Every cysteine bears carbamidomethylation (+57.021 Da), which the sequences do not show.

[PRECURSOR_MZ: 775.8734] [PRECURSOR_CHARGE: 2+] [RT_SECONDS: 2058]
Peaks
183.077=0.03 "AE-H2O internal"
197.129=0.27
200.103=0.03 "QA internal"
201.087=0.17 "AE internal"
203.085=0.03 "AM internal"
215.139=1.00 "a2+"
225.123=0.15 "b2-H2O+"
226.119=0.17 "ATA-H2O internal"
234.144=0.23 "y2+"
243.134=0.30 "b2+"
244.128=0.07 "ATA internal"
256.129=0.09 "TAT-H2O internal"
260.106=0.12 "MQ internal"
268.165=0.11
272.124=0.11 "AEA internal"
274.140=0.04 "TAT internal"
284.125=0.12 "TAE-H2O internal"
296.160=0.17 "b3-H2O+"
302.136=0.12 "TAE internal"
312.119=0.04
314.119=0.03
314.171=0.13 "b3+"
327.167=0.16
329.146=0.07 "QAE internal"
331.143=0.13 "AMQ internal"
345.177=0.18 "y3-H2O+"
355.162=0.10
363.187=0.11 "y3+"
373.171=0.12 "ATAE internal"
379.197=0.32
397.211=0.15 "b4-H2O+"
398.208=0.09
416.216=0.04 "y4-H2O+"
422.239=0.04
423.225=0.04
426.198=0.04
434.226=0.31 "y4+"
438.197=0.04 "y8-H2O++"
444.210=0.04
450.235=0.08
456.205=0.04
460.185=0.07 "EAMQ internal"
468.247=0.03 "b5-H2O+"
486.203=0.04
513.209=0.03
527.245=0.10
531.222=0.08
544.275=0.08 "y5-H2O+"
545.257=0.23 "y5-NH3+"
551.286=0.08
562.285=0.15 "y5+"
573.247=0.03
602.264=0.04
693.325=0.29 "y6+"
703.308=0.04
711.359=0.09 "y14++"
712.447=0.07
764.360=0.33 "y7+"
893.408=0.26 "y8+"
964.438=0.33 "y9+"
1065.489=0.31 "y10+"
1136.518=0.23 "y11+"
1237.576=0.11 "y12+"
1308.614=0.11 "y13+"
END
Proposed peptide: EIATATAEAMQAESK
Match confidence: secure, 99%
Chemical formula: C63H107N17O26S | Calculated monoisotopic mass: 1549.7294 Da | Precursor error: +1.8 ppm | Matched intensity: 78% | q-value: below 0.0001 | From protein: Cilia- and flagella-associated protein 263 (LMXM_14_0820, E9APS7) | Species: Leishmania mexicana | Precursor neutral mass: 1549.732 Da

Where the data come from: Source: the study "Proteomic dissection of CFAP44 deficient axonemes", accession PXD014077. The sample under study is from Leishmania mexicana MHOM/GT/2001/U1103. Promastigotes extracted with 1% octylglucoside, then 1M NaCl; flagellar skeletons purified by sucrose gradient centrifugation; FASP tryptic digestion; LC-MS/MS on Q Exactive; label-free quantitation (SINQ). Sample conditions: strain: MHOM/GT/2001/U1103 Cas9 T7; material: flagellar skeletons (axonemes) of promastigotes; genotype: parental (Cas9 T7); extract: detergent- and salt-insoluble flagellar skeleton fraction. Protein cleavage by trypsin. The mass spectrometer used was Q Exactive, with HCD as the fragmentation method.